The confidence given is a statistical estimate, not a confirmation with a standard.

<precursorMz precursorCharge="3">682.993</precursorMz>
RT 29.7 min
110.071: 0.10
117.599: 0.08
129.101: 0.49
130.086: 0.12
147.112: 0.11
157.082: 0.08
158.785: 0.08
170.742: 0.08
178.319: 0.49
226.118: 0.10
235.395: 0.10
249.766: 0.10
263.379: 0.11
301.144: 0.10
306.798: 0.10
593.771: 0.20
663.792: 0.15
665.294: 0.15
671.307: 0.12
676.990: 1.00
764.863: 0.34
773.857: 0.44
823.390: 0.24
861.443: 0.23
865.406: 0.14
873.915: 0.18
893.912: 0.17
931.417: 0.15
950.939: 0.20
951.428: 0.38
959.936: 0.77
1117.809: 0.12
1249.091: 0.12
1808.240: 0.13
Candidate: KGDTVTM[Oxidation]HYHGTLASNGNK
Conf.: 0.99
Chemical formula: C85H135N27O30S
Calculated mass: 2045.9589 Da
Matched intensity: 72%
Bonds covered: 10 of 18
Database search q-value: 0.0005
Measured neutral mass: 2045.957 Da
Order taken from the database: T6-H10, G11-A14, S15-N16
Interpreted peaks: 110.071 = imm H, 129.101 = y1-18, 130.086 = y1-17, 147.112 = y1, 593.771 = b10^2, 663.792 = b12-18^2, 676.990 = prec-18^3, 764.863 = b14^2, 773.857 = y14^2, 823.390 = y15^2, 861.443 = y9, 865.406 = b16^2, 873.915 = y16^2, 893.912 = b17^2, 931.417 = y17^2, 950.939 = b18^2, 951.428 = y18-17^2, 959.936 = y18^2

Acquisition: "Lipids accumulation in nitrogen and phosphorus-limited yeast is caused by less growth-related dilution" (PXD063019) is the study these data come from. Species in the dataset: Yarrowia lipolytica and Rhodotorula toruloides. Sample conditions: strain: IFO0880; material: cells; method: label-free data-dependent acquisition, Orbitrap Fusion Lumos. Digestion was done with trypsin. Precursors were fragmented using HCD.